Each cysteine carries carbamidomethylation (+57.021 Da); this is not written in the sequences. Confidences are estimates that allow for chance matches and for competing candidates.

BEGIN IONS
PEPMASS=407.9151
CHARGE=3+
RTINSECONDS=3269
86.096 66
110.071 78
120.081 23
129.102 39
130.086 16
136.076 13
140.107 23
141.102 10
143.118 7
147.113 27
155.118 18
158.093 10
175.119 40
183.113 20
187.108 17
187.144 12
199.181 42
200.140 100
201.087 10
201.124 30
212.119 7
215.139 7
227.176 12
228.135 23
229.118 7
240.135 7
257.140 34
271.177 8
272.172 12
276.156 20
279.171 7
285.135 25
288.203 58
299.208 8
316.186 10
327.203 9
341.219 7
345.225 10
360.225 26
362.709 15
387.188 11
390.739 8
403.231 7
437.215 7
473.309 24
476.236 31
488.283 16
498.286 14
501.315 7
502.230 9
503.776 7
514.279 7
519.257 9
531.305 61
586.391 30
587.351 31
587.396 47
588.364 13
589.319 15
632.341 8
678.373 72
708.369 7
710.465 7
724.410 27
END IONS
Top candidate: IISK[+56.0262]HK[+56.0262]DLR [fairly high, 90%]
Theoretical neutral mass: 1220.7241 Da
Precursor mass error: -0.5 ppm
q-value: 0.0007
Protein: Calpain-1 catalytic subunit (CAPN1, P07384)
Position in protein: 573-581
Observed mass: 1220.723 Da
Peak labels: 110.071 = immonium H; 86.096 = immonium L/I; 288.203 = y2; 199.181 = a2; 175.119 = y1; 587.351 = y4; 724.410 = y5; 362.709 = y5^2+; 498.286 = y7^2+; 227.176 = b2; 158.093 = y1-17; 271.177 = y2-17; 437.215 = int. HK[+56.0262]D; 403.231 = y3

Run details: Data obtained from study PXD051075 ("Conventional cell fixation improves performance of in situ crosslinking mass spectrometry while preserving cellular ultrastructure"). The study's record names Escherichia coli and Homo sapiens. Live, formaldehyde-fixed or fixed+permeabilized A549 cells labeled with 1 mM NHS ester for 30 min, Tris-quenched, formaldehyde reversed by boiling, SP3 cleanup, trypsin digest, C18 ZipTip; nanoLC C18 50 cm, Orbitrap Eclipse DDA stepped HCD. Experimental condition: strain: A549; material: cells; treatment: no fixation; dose: 1 mM labeling reagent; time: 30 min labeling; medium: Ham's F-12K with 10% FBS. Cleavage enzyme: trypsin. Instrument = Orbitrap Eclipse; fragmentation = HCD.